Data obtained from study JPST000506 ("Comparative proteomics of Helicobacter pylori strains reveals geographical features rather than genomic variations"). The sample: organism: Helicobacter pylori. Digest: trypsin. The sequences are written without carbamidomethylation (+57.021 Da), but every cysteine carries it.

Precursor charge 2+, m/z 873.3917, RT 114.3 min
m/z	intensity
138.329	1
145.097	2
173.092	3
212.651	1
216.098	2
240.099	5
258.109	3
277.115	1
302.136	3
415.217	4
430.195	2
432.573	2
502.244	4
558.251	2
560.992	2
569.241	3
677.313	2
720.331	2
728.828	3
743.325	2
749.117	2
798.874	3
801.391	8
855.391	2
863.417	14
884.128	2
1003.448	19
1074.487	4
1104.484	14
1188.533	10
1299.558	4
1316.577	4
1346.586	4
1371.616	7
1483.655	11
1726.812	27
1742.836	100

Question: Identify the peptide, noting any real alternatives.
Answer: TAEQQNASDAEVSHMK
Posterior probability: 0.99
Other contenders: none in contention

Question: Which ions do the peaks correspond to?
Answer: [(415.217, "y3"), (502.244, "y4"), (801.391, "y7"), (1003.448, "y9"), (1074.487, "y10"), (1188.533, "y11"), (1316.577, "y12"), (173.092, "b2"), (302.136, "b3"), (430.195, "b4"), (558.251, "b5"), (743.325, "b7"), (1299.558, "y12-NH3"), (145.097, "a2")]

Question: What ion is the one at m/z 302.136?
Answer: What appears at m/z 302.136 is b3, namely the first 3 residues (TAE), charge 1+.

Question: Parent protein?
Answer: DUF465 domain-containing protein (AA973_05620, A0A024C2Q9, Helicobacter pylori), residues 35 to 50; the same sequence is also encoded elsewhere (other genes: 4).

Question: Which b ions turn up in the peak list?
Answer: b2, b3, b4, b5 and b7.